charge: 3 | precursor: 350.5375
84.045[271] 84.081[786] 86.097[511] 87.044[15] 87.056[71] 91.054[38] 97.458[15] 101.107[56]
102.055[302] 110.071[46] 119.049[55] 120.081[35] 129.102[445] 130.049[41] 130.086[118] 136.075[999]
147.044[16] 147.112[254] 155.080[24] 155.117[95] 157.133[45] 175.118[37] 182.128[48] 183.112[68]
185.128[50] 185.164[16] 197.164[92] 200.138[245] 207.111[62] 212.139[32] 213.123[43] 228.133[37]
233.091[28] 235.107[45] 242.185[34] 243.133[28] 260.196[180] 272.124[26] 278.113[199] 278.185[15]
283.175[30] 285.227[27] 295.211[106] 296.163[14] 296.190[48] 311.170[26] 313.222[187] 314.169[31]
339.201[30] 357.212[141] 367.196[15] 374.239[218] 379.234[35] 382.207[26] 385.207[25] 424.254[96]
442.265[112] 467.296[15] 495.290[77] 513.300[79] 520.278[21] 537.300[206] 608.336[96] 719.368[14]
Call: KALEAYNLK
ID confidence: 0.99
Competing matches: none in contention
PTMs: none | Chemical formula: C48H80N12O14 | Theoretical neutral mass: 1048.5917 Da | Precursor error: -1.0 ppm | Matched intensity: 88% | Backbone bonds with an ion: 7 of 8 | Residues the ladder does not order: K1-A2
Annotation:
mz,ion
84.045,Imm-E-H2O
84.081,Imm-K-NH3
86.097,Imm-L/I
87.056,Imm-N
101.107,a1
102.055,Imm-E
129.102,y1-H2O
130.086,y1-NH3
136.075,Imm-Y
147.112,y1
157.133,int. AL-CO
182.128,b2-H2O
183.112,b2-NH3
185.128,int. AL
200.138,b2
207.111,int. AY-CO
213.123,b4-NH3++
228.133,int. NL
235.107,int. AY
242.185,y2-H2O
243.133,int. LE
260.196,y2
278.113,int. YN
285.227,a3
295.211,b3-H2O
313.222,b3
314.169,int. ALE
357.212,y3-NH3
374.239,y3
385.207,int. ALEA
424.254,b4-H2O
442.265,b4
495.290,b5-H2O
513.300,b5
520.278,y4-NH3
537.300,y4
608.336,y5
719.368,y6-H2O

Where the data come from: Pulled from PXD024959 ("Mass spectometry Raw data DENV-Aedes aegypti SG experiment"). The study covers Aedes aegypti and Dengue virus. The protease here was trypsin.